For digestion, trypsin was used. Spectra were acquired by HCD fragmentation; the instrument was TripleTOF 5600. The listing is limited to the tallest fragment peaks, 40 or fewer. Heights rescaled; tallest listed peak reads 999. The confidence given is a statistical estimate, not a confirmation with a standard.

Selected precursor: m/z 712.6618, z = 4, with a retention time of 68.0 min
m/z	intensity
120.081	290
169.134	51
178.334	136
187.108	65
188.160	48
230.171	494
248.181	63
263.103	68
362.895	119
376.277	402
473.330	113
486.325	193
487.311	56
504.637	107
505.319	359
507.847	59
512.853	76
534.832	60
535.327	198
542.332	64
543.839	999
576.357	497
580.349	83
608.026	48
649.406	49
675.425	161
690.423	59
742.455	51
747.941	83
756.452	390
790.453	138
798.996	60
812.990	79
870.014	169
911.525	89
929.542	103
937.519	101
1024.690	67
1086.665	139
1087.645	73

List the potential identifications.
(tmt)-LRK(tmt)DDPLTNLNTAFDVAEK(tmt) (confident)

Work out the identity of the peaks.
120.081 -> immonium F, 230.171 -> cleaved tag, 263.103 -> FD internal, 362.895 -> b_5+++, 376.277 -> y_1, 486.325 -> b_4++, 487.311 -> y_2-H2O, 504.637 -> b_9+++, 505.319 -> y_2, 534.832 -> b_5-H2O++, 535.327 -> b_5-NH3++, 542.332 -> b_10+++, 543.839 -> b_5++, 576.357 -> y_3, 580.349 -> b_11+++, 675.425 -> y_4, 690.423 -> b_8-H2O++, 747.941 -> b_9-NH3++, 756.452 -> b_9++, 790.453 -> y_5, 812.990 -> b_10++, 870.014 -> b_11++, 937.519 -> y_6, 1086.665 -> b_5

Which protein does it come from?
Alpha-actinin-1 (ACTN1, P12814), residues 196 to 214.

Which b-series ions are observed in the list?
b4, b5, b9, b10 and b11.

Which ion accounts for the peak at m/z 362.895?
The ion observed at m/z 362.895 is b_5+++. It represents the first 5 residues (LRKDD), charge 3+.